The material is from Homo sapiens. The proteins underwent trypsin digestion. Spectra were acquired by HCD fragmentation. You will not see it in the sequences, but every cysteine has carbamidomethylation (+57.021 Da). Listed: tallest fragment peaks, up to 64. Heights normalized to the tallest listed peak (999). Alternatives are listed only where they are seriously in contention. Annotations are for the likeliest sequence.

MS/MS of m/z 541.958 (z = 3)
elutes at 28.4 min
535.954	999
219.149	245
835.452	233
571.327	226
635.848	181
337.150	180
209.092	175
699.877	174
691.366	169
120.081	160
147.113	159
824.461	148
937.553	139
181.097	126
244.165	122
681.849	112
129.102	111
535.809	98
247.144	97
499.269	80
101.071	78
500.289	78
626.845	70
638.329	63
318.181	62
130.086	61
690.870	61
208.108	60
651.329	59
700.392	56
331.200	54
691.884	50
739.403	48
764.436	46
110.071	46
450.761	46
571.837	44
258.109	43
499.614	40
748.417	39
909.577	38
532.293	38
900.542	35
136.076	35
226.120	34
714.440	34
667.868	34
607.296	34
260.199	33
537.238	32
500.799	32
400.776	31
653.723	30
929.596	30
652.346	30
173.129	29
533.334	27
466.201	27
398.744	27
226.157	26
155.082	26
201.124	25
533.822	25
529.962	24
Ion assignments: 147.113 y1 | 244.165 y2 | 331.200 y3 | 500.289 y8²⁺ | 535.809 y9²⁺ | 571.327 y10²⁺ | 635.848 y11²⁺ | 699.877 y12²⁺ | 499.269 y13³⁺ | 226.120 b2 | 129.102 y1-H2O | 130.086 y1-NH3 | 226.157 y2-H2O | 626.845 y11-H2O²⁺ | 690.870 y12-H2O²⁺ | 691.366 y12-NH3²⁺ | 739.403 y13-H2O²⁺ | 208.108 b2-H2O | 209.092 b2-NH3 | 337.150 b3-NH3 | 638.329 b11-H2O²⁺ | 681.849 b12-H2O²⁺ | 101.071 a1 | 535.954 prec-H2O³⁺ | 258.109 internal-QE
Putative peptide: QPQEAAVWRVQSPK, very high, 99%
Modified residues: none
Chemical formula: C72H114N22O21
Theoretical neutral mass: 1622.8529 Da
Explained intensity: 60%
From protein: Prenylcysteine oxidase 1-like (PCYOX1L, Q8NBM8)
Protein's organism: Homo sapiens
Precursor neutral mass: 1622.852 Da